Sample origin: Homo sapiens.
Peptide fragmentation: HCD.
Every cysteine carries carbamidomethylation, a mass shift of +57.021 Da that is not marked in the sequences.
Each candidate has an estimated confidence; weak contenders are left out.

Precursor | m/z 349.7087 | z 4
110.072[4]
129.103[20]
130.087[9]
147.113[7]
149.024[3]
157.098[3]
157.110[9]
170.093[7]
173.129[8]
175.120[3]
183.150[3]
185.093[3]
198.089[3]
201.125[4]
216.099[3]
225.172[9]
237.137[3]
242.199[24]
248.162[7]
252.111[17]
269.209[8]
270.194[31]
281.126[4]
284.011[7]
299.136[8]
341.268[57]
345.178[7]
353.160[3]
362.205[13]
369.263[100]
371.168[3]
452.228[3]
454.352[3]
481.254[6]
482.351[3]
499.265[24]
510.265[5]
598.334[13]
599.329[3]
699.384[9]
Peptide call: RIVLGGTTVHNTK - confident
PTMs: none
Chemical formula: C60H106N20O18
Calculated mass: 1394.7994 Da
Intensity explained: 83%
Neutral mass: 1394.806 Da
Assignments: imm(H) 110.072, y(1)-H2O+ 129.103, y(1)-NH3+ 130.087, y(1)+ 147.113, internal TV-CO 173.129, internal NT-H2O 198.089, internal TV 201.125, internal NT 216.099, internal VH 237.137, a(2)+ 242.199, y(2)+ 248.162, internal HN 252.111, b(2)+ 270.194, a(3)+ 341.268, y(3)-NH3+ 345.178, internal HNT 353.160, y(3)+ 362.205, b(3)+ 369.263, internal TVHN 452.228, a(4)+ 454.352, y(4)-H2O+ 481.254, b(4)+ 482.351, y(4)+ 499.265, y(5)+ 598.334, y(6)+ 699.384